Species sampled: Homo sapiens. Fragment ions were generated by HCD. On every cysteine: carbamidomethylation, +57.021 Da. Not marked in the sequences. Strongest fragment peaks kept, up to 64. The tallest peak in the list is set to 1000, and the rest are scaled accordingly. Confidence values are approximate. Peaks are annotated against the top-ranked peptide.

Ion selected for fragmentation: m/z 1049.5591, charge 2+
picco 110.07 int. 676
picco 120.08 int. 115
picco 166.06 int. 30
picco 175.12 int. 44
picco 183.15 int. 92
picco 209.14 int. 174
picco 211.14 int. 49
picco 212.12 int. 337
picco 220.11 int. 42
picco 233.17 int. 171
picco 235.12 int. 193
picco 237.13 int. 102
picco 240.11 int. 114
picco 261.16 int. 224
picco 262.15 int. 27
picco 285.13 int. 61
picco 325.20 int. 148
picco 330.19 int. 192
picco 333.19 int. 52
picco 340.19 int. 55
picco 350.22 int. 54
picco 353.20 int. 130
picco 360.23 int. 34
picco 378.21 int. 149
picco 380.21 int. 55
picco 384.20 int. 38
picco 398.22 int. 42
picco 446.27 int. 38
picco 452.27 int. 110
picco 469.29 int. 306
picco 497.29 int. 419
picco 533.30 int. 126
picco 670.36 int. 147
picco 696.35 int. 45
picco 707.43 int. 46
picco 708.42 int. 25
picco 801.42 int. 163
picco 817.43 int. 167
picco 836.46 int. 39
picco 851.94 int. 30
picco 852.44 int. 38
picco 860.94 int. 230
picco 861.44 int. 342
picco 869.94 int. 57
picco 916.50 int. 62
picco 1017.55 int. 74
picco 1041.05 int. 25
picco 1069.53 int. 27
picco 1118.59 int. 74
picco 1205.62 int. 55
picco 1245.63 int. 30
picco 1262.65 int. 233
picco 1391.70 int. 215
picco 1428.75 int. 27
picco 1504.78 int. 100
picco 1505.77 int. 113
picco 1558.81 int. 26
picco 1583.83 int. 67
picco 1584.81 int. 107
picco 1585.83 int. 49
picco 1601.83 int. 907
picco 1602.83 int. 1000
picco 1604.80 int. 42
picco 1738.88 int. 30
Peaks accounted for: {"175.12": "y(1)", "262.15": "y(2)", "333.19": "y(3)", "446.27": "y(4)", "533.30": "y(5)", "670.36": "y(6)", "817.43": "y(7)", "916.50": "y(8)", "1017.55": "y(9)", "1118.59": "y(10)", "1205.62": "y(11)", "1262.65": "y(12)", "1391.70": "y(13)", "696.35": "y(13)²⁺", "1504.78": "y(14)", "1601.83": "y(15)", "801.42": "y(15)²⁺", "1738.88": "y(16)", "869.94": "y(16)²⁺", "261.16": "b(2)", "360.23": "b(3)", "497.29": "b(4)", "707.43": "b(6)", "836.46": "b(7)", "1428.75": "b(13)", "1245.63": "y(12)-NH3", "1583.83": "y(15)-H2O", "1584.81": "y(15)-NH3", "860.94": "y(16)-H2O²⁺", "861.44": "y(16)-NH3²⁺", "233.17": "a(2)", "469.29": "a(4)", "1041.05": "prec-NH3²⁺", "183.15": "internal PI-CO", "209.14": "internal VH-CO", "211.14": "internal PI", "235.12": "internal HP", "237.13": "internal VH", "285.13": "internal FH", "340.19": "internal PIE", "350.22": "internal LVH", "384.20": "internal VFH", "110.07": "Imm-H", "120.08": "Imm-F", "1602.83": "y(15) M+1"}
Peptide candidates:
1) FLVHPIEGSTTVFHSLASR: high
Theoretical neutral mass: 2097.1007 Da | Matched intensity: 81% | From protein: Fatty acid synthase (FASN, P49327) | Residues: 2245-2263 | Taxon: Homo sapiens | Measured neutral mass: 2097.104 Da